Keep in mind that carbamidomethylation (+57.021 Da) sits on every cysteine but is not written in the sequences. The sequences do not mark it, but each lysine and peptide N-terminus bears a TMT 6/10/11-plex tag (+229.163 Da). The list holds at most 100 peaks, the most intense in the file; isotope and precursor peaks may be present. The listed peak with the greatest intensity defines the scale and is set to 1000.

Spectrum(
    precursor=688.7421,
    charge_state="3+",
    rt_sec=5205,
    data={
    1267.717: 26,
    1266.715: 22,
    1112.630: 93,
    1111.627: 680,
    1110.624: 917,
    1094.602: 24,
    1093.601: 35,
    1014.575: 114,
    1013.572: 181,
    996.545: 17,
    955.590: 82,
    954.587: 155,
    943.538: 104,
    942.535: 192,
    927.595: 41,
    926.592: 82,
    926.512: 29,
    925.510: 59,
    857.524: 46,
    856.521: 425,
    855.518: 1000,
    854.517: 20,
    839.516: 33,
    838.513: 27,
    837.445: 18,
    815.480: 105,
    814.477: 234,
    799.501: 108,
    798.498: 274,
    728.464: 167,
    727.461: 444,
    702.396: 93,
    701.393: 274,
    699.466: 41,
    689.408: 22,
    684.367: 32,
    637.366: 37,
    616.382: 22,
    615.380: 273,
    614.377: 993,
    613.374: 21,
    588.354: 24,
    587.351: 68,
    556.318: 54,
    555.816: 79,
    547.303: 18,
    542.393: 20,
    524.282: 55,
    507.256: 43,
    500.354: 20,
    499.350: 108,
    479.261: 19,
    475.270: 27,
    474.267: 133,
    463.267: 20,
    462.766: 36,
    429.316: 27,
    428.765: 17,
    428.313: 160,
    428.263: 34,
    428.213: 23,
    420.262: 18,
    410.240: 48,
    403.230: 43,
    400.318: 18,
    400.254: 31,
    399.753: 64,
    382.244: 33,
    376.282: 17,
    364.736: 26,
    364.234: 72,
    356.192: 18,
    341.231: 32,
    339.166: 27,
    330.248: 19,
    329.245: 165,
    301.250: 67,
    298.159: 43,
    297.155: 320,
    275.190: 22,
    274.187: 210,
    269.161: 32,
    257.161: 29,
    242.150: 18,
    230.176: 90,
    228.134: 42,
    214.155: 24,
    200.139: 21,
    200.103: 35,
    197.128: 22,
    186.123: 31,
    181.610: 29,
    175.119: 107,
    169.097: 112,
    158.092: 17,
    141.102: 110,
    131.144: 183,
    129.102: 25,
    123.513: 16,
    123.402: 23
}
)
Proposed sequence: VVADIAGVPAQINIAEVR
Chance of being right: 0.99
Modifications: only the fixed ones
Formula: C89[13C]4H159N24[15N]O27
Theoretical neutral mass: 2063.1942 Da
Matched intensity: 86%
Cleavages seen: 14 of 17
Measured neutral mass: 2063.204 Da
Fragment ions: [(855.518, "b7"), (614.377, "b4"), (1110.624, "y10"), (1111.627, "y10 iso1"), (727.461, "b5"), (856.521, "b7 iso1"), (297.155, "internal-PAQ"), (701.393, "y6"), (798.498, "b6"), (615.380, "b4 iso1"), (814.477, "y7"), (274.187, "y2"), (942.535, "y8"), (131.144, "tag reporter"), (1013.572, "y9"), (728.464, "b5 iso1"), (954.587, "b8"), (474.267, "y4"), (1014.575, "y9 iso1"), (169.097, "internal-PA"), (141.102, "internal-PA-CO"), (799.501, "b6 iso1"), (175.119, "y1"), (815.480, "y7 iso1"), (943.538, "y8 iso1"), (702.396, "y6 iso1"), (1112.630, "y10 iso2"), (926.592, "a8"), (955.590, "b8 iso1"), (555.816, "y10^2+"), (587.351, "y5"), (925.510, "y8-NH3"), (524.282, "internal-PAQIN"), (556.318, "y10^2+ iso1"), (410.240, "internal-PAQI"), (857.524, "b7 iso2"), (403.230, "y3"), (298.159, "internal-PAQ iso1"), (228.134, "internal-IN"), (927.595, "a8 iso1"), (637.366, "internal-PAQINI"), (462.766, "y8-H2O^2+"), (200.103, "internal-AQ"), (1093.601, "y10-NH3"), (684.367, "y6-NH3"), (257.161, "y2-NH3"), (926.512, "y8-NH3 iso1"), (475.270, "y4 iso1"), (1267.717, "y12 iso1"), (1094.602, "y10-NH3 iso1"), (214.155, "internal-QI-CO"), (588.354, "y5 iso1"), (428.213, "internal-NIAE"), (1266.715, "y12"), (616.382, "b4 iso2"), (275.190, "y2 iso1"), (197.128, "internal-VP"), (200.139, "internal-IN-CO"), (463.267, "y8-H2O^2+ iso1"), (356.192, "internal-QIN"), (547.303, "y10-NH3^2+"), (242.150, "internal-QI"), (158.092, "y1-NH3"), (996.545, "y9-NH3")]

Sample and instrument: The biological material was derived from Escherichia coli. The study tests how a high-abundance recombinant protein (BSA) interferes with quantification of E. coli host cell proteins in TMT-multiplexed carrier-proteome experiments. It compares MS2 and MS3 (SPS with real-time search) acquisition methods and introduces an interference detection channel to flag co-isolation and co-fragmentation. Recorded for this sample: strain: DH5-alpha; material: cell lysate digest; medium: LB broth. Proteolysis: trypsin. MS instrument: Orbitrap Fusion | fragmentation: HCD.